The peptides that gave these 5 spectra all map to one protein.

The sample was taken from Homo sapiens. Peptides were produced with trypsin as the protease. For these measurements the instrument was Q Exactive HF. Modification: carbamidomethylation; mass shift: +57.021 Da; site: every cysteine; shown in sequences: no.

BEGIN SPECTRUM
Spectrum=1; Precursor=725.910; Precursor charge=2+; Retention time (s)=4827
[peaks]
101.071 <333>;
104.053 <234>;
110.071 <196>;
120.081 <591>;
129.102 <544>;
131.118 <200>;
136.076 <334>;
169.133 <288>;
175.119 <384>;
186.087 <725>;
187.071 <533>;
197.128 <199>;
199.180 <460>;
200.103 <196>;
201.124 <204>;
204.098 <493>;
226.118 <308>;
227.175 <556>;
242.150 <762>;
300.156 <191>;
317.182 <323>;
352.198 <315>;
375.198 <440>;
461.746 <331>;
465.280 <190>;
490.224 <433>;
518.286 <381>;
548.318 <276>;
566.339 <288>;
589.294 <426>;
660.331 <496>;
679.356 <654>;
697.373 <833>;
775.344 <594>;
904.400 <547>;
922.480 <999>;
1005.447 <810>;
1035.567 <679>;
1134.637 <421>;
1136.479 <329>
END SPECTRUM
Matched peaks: y2 +QG (204.098); y3 +L (317.182); b3 +TIH (352.198); b4 +L (465.280); b5 +T (566.339); b6 +M (697.373); b8 +PQ (922.480); b8++ (461.746); b9 +L (1035.567); b9++ (518.286); b10 +V (1134.637); y2-H2O (186.087); y2-NH3 (187.071); y3-NH3 (300.156); b2-H2O (197.128); b5-H2O (548.318); b6-H2O (679.356); int(PQ) (226.118); int(QL) (242.150); immonium Q (101.071); immonium M (104.053); immonium H (110.071)
Possible sequences:
  TIHLTMPQLVLQG (very high, 99%)

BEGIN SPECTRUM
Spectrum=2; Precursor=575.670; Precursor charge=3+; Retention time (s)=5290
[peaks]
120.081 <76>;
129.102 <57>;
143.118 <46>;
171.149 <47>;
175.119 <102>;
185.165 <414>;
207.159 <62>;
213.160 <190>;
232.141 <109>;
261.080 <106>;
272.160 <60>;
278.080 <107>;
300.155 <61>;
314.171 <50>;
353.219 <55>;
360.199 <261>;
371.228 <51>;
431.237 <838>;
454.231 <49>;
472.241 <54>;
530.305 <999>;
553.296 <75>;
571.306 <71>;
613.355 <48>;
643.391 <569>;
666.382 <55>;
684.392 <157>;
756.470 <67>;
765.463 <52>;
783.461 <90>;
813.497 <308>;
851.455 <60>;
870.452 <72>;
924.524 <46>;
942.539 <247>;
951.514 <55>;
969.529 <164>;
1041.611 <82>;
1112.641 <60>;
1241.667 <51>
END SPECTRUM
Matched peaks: y1 +R (175.119); y2 +G (232.141); y3 +Q (360.199); y4 +A (431.237); y5 +V (530.305); y6 +L (643.391); y7 +L (756.470); y8 +G (813.497); y9 +Q(deam) (942.539); y10 +V (1041.611); y11 +A (1112.641); b2 +VL (213.160); b4 +SA (371.228); b6 +LQ(deam) (613.355); b7 +A (684.392); b8 +V (783.461); b10 +Q(deam)G (969.529); b4-H2O (353.219); b7-H2O (666.382); b10-H2O (951.514); a2 (185.165); int(LSA) (272.160); int(Q(deam)AV) (300.155); int(ALQ(deam)) (314.171)
Possible sequences:
  VLSALQ(deam)AVQ(deam)GLLVAQGR (very high, 98%)

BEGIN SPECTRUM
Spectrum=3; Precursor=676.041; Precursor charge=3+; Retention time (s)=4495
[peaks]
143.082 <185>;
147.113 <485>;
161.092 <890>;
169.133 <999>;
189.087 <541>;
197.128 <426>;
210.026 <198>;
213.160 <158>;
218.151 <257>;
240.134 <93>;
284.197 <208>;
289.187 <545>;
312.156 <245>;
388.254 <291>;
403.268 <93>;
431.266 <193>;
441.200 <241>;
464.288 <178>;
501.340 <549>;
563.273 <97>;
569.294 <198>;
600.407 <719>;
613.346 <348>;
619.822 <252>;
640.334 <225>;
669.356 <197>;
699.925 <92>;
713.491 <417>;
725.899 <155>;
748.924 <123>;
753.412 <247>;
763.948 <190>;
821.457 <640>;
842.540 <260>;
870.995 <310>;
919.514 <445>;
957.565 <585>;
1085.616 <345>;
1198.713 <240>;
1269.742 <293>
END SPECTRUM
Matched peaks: y1 +K (147.113); y2 +A (218.151); y3 +A (289.187); y4 +V (388.254); y5 +L (501.340); y6 +V (600.407); y7 +L (713.491); y8 +Q(deam) (842.540); y9 +D (957.565); y10 +Q (1085.616); y11 +L (1198.713); y12 +A (1269.742); y14++ +EK (763.948); y15++ +D (821.457); y16++ +V (870.995); y17++ +P (919.514); y17+++ (613.346); b2 +TS (189.087); a2 (161.092); int(AA) (143.082); int(PV-CO) (169.133); int(PV) (197.128); int(LV) (213.160); int(LVA) (284.197); int(PVD) (312.156); int(PVDE) (441.200); int(PVDEK) (569.294); int(PVDEKA) (640.334)
Possible sequences:
  TSPVDEKALQDQ(deam)LVLVAAK (very high, 98%)

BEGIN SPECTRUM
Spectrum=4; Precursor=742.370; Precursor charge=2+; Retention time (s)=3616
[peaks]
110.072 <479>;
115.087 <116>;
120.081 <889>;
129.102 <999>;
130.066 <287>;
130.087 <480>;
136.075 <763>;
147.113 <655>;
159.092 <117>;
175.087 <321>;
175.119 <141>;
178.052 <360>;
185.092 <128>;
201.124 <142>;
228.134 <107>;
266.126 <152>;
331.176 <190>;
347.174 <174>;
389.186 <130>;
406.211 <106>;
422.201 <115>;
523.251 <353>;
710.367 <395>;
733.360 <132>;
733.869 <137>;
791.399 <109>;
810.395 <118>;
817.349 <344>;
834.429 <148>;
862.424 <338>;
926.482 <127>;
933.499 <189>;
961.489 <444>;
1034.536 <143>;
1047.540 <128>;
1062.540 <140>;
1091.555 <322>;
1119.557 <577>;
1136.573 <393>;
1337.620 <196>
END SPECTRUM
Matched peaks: y1 +K (147.113); y3 +GW(diox) (422.201); y4 +T (523.251); b7 (862.424); b8 +V (961.489); b9 +T (1062.540); b10 +G (1119.557); b11 +W(diox) (1337.620); y1-H2O (129.102); y1-NH3 (130.087); y2-H2O (347.174); a2 (201.124); a7 (834.429); a8 (933.499); precursor-H2O++ (733.360); immonium F (120.081); immonium W (159.092)
Possible sequences:
  IDRFMQAVTGW(diox)K (high, 90%)

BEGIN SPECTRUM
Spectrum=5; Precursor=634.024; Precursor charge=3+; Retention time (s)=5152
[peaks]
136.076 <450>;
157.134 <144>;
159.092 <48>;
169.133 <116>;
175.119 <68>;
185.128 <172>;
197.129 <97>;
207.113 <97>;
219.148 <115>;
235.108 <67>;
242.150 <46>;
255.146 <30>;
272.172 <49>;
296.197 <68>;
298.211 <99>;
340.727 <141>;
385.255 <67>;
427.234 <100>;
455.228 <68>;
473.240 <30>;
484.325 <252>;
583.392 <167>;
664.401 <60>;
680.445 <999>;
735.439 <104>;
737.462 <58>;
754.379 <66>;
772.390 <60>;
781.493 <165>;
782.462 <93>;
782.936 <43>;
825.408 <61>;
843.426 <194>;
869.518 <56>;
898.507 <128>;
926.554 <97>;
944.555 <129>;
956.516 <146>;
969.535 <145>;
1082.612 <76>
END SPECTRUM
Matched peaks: y1 +R (175.119); y2 +P (272.172); y3 +L (385.255); y4 +V (484.325); y5 +V (583.392); y6 +P (680.445); y6++ (340.727); y7 +T (781.493); y8 +Y (944.555); b4 (473.240); b7 +Q(deam)GL (772.390); b8 +A (843.426); b9 +L (956.516); y2-NH3 (255.146); y8-H2O (926.554); b4-H2O (455.228); b7-H2O (754.379); b8-H2O (825.408); int(LA-CO) (157.134); int(PV-CO) (169.133); int(LA) (185.128); int(PV) (197.129); int(GLA) (242.150); int(PVV) (296.197); int(LAL) (298.211); immonium Y (136.076)
Possible sequences:
  Q(deam)PFVQ(deam)GLALYTPVVLPR (high, 95%)

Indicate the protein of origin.
Angiotensinogen (AGT, P01019).

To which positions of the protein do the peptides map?
TSPVDEKALQDQLVLVAAK (67-85), VLSALQAVQGLLVAQGR (171-187), QPFVQGLALYTPVVLPR (212-228), IDRFMQAVTGWK (242-253), TIHLTMPQLVLQG (367-379).

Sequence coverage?
78 of 476 residues (16%).